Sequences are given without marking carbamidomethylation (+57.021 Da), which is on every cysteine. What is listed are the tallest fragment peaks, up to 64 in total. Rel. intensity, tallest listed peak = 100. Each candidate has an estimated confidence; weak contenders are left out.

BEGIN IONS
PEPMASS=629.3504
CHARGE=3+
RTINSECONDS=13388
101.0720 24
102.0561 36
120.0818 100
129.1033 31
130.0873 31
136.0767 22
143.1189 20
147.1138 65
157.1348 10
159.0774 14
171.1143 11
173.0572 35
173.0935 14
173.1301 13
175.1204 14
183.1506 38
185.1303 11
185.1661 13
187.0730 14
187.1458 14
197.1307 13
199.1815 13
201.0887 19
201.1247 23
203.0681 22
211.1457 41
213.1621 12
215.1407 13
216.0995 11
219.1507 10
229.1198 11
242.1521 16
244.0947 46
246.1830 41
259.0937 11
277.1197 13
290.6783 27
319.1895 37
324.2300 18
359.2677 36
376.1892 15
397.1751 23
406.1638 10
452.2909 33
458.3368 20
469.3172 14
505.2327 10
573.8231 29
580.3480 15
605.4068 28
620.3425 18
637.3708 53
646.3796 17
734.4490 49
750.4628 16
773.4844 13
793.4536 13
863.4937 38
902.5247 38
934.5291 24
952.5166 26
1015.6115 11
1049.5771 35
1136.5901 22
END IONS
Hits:
- PLLQQGLSDAEEFVIVK (0.99)
Formula: C86H140N20O27
Mass error: +5.1 ppm
Share of listed intensity explained: 69%
Bond coverage: 14 of 16
Source protein: Phosphoinositide 3-kinase regulatory subunit 4 (PIK3R4, Q99570)
Location: 618-634
Neutral mass: 1885.029 Da
Peaks accounted for: 147.1138 y1+, 246.1830 y2+, 359.2677 y3+, 458.3368 y4+, 605.4068 y5+, 734.4490 y6+, 863.4937 y7+, 934.5291 y8+, 1136.5901 y10+, 211.1457 b2+, 324.2300 b3+, 452.2909 b4+, 580.3480 b5+, 637.3708 b6+, 750.4628 b7+, 952.5166 b9+, 129.1033 y1-H2O+, 130.0873 y1-NH3+, 620.3425 b6-NH3+, 183.1506 a2+, 143.1189 GL-CO internal, 159.0774 DA-CO internal, 171.1143 GL internal, 173.0935 AE-CO internal, 173.1301 LS-CO internal, 185.1661 VI-CO internal, 187.0730 DA internal, 201.0887 AE internal, 201.1247 LS internal, 203.0681 SD internal, 213.1621 VI internal, 242.1521 LQ internal, 259.0937 EE internal, 277.1197 EF internal, 376.1892 EFV internal, 406.1638 EEF internal, 505.2327 EEFV internal, 101.0720 immonium Q, 102.0561 immonium E, 120.0818 immonium F

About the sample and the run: Source species: Homo sapiens. Conditions of this sample: material: cell line; strain: IOSE397. Digested with trypsin. Fragmentation was done with HCD.